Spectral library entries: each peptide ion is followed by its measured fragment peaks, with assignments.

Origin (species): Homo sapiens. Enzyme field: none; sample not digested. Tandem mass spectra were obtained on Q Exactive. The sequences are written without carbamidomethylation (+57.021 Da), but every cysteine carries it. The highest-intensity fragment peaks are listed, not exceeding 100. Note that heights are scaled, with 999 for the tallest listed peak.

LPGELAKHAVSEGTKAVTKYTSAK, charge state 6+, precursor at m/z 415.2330
(110.072 30) "H immonium"
(120.081 19)
(127.087 11) "int PG-28"
(129.102 246) "y1-18"
(130.086 30) "y1-17"
(133.086 10)
(136.075 63) "Y immonium"
(141.066 10) "int GT-18"
(143.117 39) "int AV-28"
(147.112 36) "y1"
(155.081 25) "int PG"
(157.133 11)
(159.076 23) "int GT"
(171.112 16) "int AV"
(187.071 21) "int GE"
(189.087 14) "int TS"
(200.139 14) "y2-18"
(209.103 12) "int HA"
(218.149 17) "y2"
(230.149 21) "int TK"
(231.124 17)
(284.123 35) "int PGE"
(305.181 40) "y3"
(344.975 25)
(388.722 15)
(397.207 30) "b4"
(406.229 81) "y4"
(468.244 23) "int PGELA"
(485.287 14)
(551.292 23)
(561.318 12)
(569.292 121) "y5"
(596.339 18) "int PGELAK"
(618.333 34)
(629.325 19)
(636.351 11)
(673.347 10)
(707.381 26)
(715.382 56)
(733.396 21)
(777.444 15)
(798.433 46) "y7"
(804.435 57)
(875.507 19)
(897.504 10) "y8"
(903.500 48)
(968.535 62) "y9"
(1096.637 19) "y10"
(1119.579 23)
(1129.618 21)
(1254.701 99) "y12"
(1259.630 12)
(1277.646 18)
(1383.740 25) "y13"
(1452.766 22) "y14-18"
(1470.774 196) "y14"
(1569.837 13) "y15"
(1640.883 33) "y16"
(1777.933 203) "y17"
(1804.983 30)
(1950.039 23)
(1977.070 28) "y19"
(2089.144 59)
(2245.177 38)
(2276.217 140) "y22"
(2355.257 184) "y23-18"
(2373.270 999) "y23"
(3297.745 26)
Probability: 99%

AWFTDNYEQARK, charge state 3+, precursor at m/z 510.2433
(110.072 27)
(120.081 275) "F immonium"
(129.102 103) "y1-18"
(130.065 39)
(132.081 188)
(136.076 81) "Y immonium"
(147.113 18) "y1"
(158.084 14)
(159.091 79) "W immonium"
(170.060 39)
(176.107 87)
(185.107 18)
(187.086 402)
(199.180 58)
(203.103 20)
(213.102 25)
(217.081 24) "int TD"
(221.128 128) "int FT-28"
(227.175 17)
(230.079 17)
(230.128 346) "a2"
(231.111 17) "int FT-18"
(249.123 75) "int FT"
(250.120 10)
(258.123 290) "b2"
(289.133 21)
(303.213 28) "y2"
(306.160 21)
(331.124 20) "int TDN"
(346.138 29) "int FTD-18"
(364.149 21) "int FTD"
(374.250 44) "y3"
(433.169 12)
(478.195 27) "int FTDN"
(502.308 115) "y4"
(503.251 17)
(553.765 18) "y9-18(2+)"
(596.233 12)
(599.326 13)
(613.340 16) "y5-18"
(614.333 23)
(631.351 195) "y5"
(641.245 12)
(666.320 14)
(696.373 57)
(777.390 14) "y6-17"
(780.357 14)
(794.409 225) "y6"
(827.448 10)
(891.431 61) "y7-17"
(895.384 25)
(908.457 265) "y7"
(996.429 12)
(1006.455 91) "y8-17"
(1019.577 12)
(1023.486 400) "y8"
(1034.454 15)
(1080.507 10)
(1090.486 17)
(1107.507 63) "y9-17"
(1117.484 18)
(1124.533 481) "y9"
(1126.522 10)
(1134.519 47)
(1135.501 21)
(1143.510 17)
(1236.555 27)
(1253.576 146)
(1271.593 999) "y10"
(1371.684 20)
(1422.633 24)
(1440.656 102) "y11-17"
(1457.682 45) "y11"
Probability: 99%

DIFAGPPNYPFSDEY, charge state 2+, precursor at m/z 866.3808
(101.069 116)
(102.055 151) "E immonium"
(110.071 244)
(120.081 999) "F immonium"
(129.102 641)
(133.043 50)
(136.076 490) "Y immonium"
(141.102 56)
(155.081 74)
(159.092 94)
(165.054 84)
(169.097 57)
(182.081 192) "y1"
(183.149 63)
(187.144 70)
(201.123 312) "a2"
(203.066 95)
(207.112 128)
(212.103 56)
(215.139 62)
(217.082 61)
(226.118 65) "int AGP"
(229.118 326) "b2"
(235.107 49)
(240.134 46)
(242.150 43)
(244.092 42)
(245.076 133)
(247.107 74)
(254.150 36)
(276.134 49) "int FAG"
(285.228 53)
(293.113 238) "y2-18"
(309.156 116) "int PPN"
(311.122 42) "y2"
(325.186 31)
(326.178 39)
(331.165 43)
(332.109 119) "int SDE"
(332.156 73)
(338.172 42)
(360.190 47)
(366.175 45) "int GPPN"
(376.187 245) "b3"
(391.160 69)
(417.213 50)
(429.172 51)
(433.261 97)
(444.223 81)
(447.180 161)
(472.218 164) "int PPNY"
(476.250 47) "a5"
(489.249 90)
(501.242 41)
(504.244 53) "b5"
(512.210 47)
(529.238 191)
(548.234 60)
(576.229 141) "int PFSDE"
(600.274 70)
(601.292 39) "b6"
(716.342 54) "int PPNYPF"
(739.293 105) "y6-18"
(744.397 36)
(747.337 86)
(757.302 417) "y6"
(803.367 32)
(812.392 50) "b8"
(833.447 43)
(883.457 45)
(918.399 140)
(920.346 74)
(941.482 49)
(957.435 34) "b9-18"
(958.417 77) "b9-17"
(975.443 288) "b9"
(984.573 56)
(985.550 37)
(1019.488 40)
(1033.523 50)
(1041.547 38)
(1047.426 72)
(1067.542 37)
(1084.577 43)
(1102.580 38)
(1104.467 31)
(1124.599 34)
(1125.121 44)
(1125.578 54)
(1129.559 43)
(1138.580 31)
(1142.568 36)
(1180.615 32)
(1197.585 31)
(1228.506 242) "y10"
(1285.535 97) "y11"
(1882.935 133)
(1952.980 214)
(1954.965 81)
(2230.167 87)
Probability: 99%